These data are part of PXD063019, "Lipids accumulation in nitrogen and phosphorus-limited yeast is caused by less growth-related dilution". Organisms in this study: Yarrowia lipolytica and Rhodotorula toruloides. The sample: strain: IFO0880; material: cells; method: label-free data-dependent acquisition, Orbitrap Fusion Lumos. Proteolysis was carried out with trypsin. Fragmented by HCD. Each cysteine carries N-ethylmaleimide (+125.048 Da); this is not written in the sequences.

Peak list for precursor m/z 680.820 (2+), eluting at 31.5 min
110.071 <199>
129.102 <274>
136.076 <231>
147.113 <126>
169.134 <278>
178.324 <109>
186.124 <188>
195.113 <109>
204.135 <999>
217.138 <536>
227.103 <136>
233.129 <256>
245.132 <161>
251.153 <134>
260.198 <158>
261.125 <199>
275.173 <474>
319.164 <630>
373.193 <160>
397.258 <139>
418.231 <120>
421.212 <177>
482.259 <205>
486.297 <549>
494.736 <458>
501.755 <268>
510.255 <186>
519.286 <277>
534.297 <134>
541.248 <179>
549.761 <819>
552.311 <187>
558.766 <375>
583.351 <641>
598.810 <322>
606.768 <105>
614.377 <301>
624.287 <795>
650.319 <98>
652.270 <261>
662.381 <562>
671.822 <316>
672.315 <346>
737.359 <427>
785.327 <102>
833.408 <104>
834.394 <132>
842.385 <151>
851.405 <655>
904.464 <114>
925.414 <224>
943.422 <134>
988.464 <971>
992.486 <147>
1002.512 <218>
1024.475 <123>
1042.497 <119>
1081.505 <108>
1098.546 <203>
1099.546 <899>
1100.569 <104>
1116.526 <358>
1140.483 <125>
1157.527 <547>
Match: LMQHNSMTVDGK (confident, 99%)
PTMs: none
Molecular formula: C55H93N17O19S2
Theoretical neutral mass: 1359.6275 Da
Intensity explained: 58%
Order not fixed by the main ion series: L1-M2
Peak identities:
mz,ion
110.071,immonium H
129.102,y1-H2O
147.113,y1
204.135,y2
217.138,a2
245.132,b2
319.164,y3
373.193,b3
418.231,y4
482.259,a4
494.736,y9++
510.255,b4
519.286,y5
549.761,y10-H2O++
558.766,y10++
624.287,b5
650.319,y6
671.822,parent-H2O++
672.315,parent-NH3++
737.359,y7
833.408,y8-H2O
842.385,b7
851.405,y8
925.414,b8-H2O
943.422,b8
988.464,y9
1024.475,b9-H2O
1042.497,b9
1116.526,y10
1140.483,b10-NH3
1157.527,b10